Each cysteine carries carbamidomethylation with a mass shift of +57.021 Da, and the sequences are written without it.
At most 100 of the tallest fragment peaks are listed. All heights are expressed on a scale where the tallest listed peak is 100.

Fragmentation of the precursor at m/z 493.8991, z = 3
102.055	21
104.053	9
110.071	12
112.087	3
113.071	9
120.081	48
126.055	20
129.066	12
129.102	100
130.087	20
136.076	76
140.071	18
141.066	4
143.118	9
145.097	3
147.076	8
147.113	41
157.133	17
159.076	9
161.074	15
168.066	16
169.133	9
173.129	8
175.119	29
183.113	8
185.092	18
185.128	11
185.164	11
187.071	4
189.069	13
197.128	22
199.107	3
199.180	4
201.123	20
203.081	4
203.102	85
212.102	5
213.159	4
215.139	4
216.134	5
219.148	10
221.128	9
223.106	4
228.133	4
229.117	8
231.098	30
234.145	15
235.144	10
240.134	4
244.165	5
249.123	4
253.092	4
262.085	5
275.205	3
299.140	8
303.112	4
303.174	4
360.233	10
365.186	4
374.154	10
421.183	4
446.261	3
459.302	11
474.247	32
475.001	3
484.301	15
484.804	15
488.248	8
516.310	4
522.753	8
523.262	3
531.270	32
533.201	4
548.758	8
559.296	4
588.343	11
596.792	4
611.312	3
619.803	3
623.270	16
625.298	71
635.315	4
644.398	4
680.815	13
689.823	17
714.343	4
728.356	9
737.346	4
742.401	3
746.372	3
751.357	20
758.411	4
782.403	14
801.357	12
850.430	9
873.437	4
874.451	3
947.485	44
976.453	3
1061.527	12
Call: TEGMNPVKEEMSK
Chance of being right: 99%
Alternatives: -
Modified residues: none | Chemical formula: C60H102N16O23S2 | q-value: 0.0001
Fragment matches: imm E at 102.055; imm M at 104.053; y1-H2O at 129.102; y1-NH3 at 130.087; y1 at 147.113; a2 at 203.102; y2-H2O at 216.134; b2 at 231.098; y2 at 234.145; int GMN at 303.112; y3 at 365.186; y8++ at 474.247; y9-NH3++ at 522.753; y9++ at 531.270; b5 at 533.201; y10++ at 596.792; y5 at 623.270; y11++ at 625.298; y12-H2O++ at 680.815; y12++ at 689.823; y6 at 751.357; y7 at 850.430; y8 at 947.485; y9 at 1061.527

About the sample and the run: The sample was digested using trypsin.